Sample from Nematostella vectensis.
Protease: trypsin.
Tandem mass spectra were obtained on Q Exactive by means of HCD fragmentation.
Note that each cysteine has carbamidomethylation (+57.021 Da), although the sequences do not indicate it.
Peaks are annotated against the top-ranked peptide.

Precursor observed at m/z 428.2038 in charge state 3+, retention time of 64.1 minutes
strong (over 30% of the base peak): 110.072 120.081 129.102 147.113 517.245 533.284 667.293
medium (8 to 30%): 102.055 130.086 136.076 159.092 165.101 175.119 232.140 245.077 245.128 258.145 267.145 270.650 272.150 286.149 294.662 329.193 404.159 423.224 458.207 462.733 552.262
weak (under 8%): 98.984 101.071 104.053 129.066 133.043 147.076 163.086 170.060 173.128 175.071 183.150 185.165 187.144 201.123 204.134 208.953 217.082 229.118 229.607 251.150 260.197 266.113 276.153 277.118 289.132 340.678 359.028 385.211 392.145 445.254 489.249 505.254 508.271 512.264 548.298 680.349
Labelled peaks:
  147.113 y1 +K
  276.153 y2 +E
  423.224 y3 +F
  552.262 y4 +E
  667.293 y5 +D
  289.132 b2 +CK
  404.159 b3 +D
  517.245 b4 +L
  129.102 y1-H2O
  130.086 y1-NH3
  258.145 y2-H2O
  133.043 a1
  489.249 a4
  392.145 internal-DEF
  102.055 imm. E
  120.081 imm. F
Top candidate: CKDLVDEFEK - 99%
Formula: C55H87N13O20S
Calculated monoisotopic mass: 1281.5911 Da
Matched intensity: 45%
Backbone bonds with an ion: 8 of 9
From protein: COX assembly mitochondrial protein (NEMVEDRAFT_v1g67120, A7RQG2)
Position in protein: 22-31
Species: Nematostella vectensis